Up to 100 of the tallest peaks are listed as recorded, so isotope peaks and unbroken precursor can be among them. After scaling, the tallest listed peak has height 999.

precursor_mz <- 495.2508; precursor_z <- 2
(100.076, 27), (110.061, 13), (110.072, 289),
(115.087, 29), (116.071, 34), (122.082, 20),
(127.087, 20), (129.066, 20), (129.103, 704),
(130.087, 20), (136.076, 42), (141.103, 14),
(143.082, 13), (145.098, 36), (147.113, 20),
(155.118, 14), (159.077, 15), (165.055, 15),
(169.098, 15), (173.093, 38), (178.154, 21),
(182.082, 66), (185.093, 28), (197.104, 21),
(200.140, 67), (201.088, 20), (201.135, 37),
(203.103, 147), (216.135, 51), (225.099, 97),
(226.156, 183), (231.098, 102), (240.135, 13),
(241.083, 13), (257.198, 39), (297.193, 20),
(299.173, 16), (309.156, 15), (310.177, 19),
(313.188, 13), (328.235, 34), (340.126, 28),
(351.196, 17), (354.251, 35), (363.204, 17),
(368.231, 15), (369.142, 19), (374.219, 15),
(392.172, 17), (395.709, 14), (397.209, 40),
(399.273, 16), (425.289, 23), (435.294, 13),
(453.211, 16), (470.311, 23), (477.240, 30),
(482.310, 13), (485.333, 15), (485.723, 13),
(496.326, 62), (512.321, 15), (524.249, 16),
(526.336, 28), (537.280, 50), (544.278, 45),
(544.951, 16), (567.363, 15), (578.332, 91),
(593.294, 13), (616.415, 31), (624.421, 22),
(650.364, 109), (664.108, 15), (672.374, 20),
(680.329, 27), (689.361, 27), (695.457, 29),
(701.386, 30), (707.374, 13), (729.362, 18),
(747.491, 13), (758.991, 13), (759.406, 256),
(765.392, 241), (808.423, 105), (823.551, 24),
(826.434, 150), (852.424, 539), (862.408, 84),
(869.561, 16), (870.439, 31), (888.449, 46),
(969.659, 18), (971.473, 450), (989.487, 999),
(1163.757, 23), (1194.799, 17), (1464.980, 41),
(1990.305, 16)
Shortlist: {"TESKFSKY": "90%"}
PTMs: none | Molecular formula: C45H68N10O15 | Error: +0.5 ppm | Matched intensity: 15% | Bond coverage: 7 of 7 | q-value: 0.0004 | Protein match: U2 snRNP-associated SURP motif-containing protein (U2SURP, O15042) | Residues: 826-833 | Species: Homo sapiens | Measured neutral mass: 988.487 Da
Peak labels: 136.08 = imm(Y), 182.08 = y1, 203.10 = a2, 231.10 = b2, 310.18 = y2, 395.71 = b7-H2O(2+), 397.21 = y3, 544.28 = y4, 593.29 = b5, 672.37 = y5, 680.33 = b6, 759.41 = y6, 808.42 = b7, 870.44 = y7-H2O, 888.45 = y7

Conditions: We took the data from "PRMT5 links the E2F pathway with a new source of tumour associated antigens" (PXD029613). The sample comes from Homo sapiens. The sample: strain: HCT116; material: colon cancer cells. No enzymatic digestion preceded the measurement of these peptides. For these measurements the instrument was Orbitrap Fusion Lumos.